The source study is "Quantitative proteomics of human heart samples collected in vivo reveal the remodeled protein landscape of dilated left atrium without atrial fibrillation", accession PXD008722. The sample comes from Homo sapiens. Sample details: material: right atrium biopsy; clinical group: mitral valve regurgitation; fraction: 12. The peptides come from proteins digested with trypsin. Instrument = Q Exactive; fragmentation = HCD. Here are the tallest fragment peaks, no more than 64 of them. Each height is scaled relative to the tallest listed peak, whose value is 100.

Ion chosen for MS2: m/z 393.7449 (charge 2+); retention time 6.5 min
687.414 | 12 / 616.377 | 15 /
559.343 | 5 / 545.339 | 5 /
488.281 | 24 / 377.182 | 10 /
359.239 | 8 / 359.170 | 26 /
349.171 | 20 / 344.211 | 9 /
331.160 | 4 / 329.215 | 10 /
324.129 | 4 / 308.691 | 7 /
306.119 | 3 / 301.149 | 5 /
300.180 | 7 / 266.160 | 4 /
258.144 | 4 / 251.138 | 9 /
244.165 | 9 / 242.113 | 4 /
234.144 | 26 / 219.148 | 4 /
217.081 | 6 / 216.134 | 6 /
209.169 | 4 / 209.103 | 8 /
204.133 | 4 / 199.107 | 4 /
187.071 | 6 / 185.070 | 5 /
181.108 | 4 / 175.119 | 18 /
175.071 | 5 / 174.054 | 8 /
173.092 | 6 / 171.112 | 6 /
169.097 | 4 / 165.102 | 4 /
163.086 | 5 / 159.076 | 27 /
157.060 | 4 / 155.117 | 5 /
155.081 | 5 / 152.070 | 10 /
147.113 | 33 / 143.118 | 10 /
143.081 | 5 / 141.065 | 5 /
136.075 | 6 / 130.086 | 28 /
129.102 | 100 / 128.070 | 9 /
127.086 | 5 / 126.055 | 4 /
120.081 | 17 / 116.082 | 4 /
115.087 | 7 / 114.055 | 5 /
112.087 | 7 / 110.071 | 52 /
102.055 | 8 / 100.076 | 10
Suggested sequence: VAKEIAR
Probability correct: 90%
Elemental formula: C34H63N11O10
Precursor mass error: -0.9 ppm
Cleavages seen: 5 of 6
Source protein: Protein CutA (CUTA, O60888)
Observed mass: 785.475 Da
Order not fixed by the main ion series: I5-A6
Fragment ions:
- E immonium, 102.055
- R-NH3 immonium, 112.087
- a2, 143.118
- b2, 171.112
- y1, 175.119
- y5-NH3(2+), 300.180
- y5(2+), 308.691
- y6(2+), 344.211
- y3, 359.239
- y4, 488.281
- y5, 616.377
- y6, 687.414